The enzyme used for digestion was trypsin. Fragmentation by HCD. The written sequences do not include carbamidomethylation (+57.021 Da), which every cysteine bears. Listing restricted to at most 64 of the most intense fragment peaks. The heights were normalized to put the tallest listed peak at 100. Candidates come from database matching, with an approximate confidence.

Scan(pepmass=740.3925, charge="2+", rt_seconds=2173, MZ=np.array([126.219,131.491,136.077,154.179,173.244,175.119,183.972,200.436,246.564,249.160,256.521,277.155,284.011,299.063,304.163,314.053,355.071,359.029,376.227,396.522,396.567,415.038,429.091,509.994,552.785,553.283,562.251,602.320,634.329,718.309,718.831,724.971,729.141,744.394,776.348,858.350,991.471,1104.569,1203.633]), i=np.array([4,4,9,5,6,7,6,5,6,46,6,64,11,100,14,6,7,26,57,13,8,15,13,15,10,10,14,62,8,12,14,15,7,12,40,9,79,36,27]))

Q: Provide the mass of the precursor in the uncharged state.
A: (m/z − 1.00728) × 2 = 1478.770 Da.

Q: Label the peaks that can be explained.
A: 175.119 is y1+ +R, 304.163 is y2+ +E, 562.251 is y4+ +EE, 776.348 is y6+ +VD, 991.471 is y8+ +SK, 1104.569 is y9+ +I, 552.785 is y9++, 1203.633 is y10+ +V, 602.320 is y10++, 277.155 is b2+ +YI, 376.227 is b3+ +V, 249.160 is a2+, 136.077 is imm. Y, 553.283 is y9++ isotope

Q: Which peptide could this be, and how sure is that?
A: YIVISKVDEEER, near certain, 99%